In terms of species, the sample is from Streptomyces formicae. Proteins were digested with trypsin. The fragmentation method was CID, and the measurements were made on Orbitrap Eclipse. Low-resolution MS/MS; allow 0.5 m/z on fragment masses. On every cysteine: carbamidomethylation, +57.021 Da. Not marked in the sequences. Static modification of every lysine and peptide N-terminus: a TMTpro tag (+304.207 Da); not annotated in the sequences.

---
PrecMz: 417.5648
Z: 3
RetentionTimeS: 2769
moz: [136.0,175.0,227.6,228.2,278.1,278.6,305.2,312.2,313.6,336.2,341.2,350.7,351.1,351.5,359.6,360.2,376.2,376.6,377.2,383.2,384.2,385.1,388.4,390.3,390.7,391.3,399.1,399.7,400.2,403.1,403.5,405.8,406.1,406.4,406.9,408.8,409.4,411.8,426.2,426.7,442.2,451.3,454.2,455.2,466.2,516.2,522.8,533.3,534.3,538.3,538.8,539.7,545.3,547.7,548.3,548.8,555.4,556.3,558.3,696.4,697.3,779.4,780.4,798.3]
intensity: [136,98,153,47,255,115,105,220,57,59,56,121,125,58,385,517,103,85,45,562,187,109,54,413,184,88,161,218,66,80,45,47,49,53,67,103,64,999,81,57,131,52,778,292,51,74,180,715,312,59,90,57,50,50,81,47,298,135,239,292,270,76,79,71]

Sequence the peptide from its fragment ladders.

A precursor at m/z 417.5648 with charge 3+ means a neutral mass of 1249.673 Da.

y series | from C-terminus | start H2O + H+ (19.018):
y1 175.0: +156.0 = R
y2 312.2: +137.2 = H
y3 383.2: +71.0 = A
y4 454.2: +71.0 = A
y5 555.4: +101.2 = T
Last y ion to whole peptide (MH+): 695.3 = a gap that this step does not resolve

The b ions, taken from the N-terminus, build up from a proton (1.007):
b2 533.3: +532.3 = a gap that could be D + L/I, or E + V, or M + P, or N + N, after taking off the terminal +304.21
b3 696.4: +163.1 = Y

Putting the steps together: <gap 532.3>YTAAHR. This is not a full sequence.

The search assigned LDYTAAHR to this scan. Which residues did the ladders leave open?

- (+304.21)-LD: calculated 532.318, observed 532.3
The peptide's calculated mass is 1249.674 Da.

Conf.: very high, 99%
Annotated peaks: {"y1": 175.0, "y2": 312.2, "y3": 383.2, "y4": 454.2, "y4(2+)": 227.6, "y5": 555.4, "y5(2+)": 278.1, "y6(2+)": 359.6, "b2": 533.3, "b3": 696.4, "b4(2+)": 399.7, "b7(2+)": 538.8, "b4-H2O": 779.4, "a1": 390.3, "precursor-H2O(3+)": 411.8, "Imm-Y": 136.0, "y3 iso1": 384.2, "y4 iso1": 455.2, "b2 iso1": 534.3, "y5 iso1": 556.3}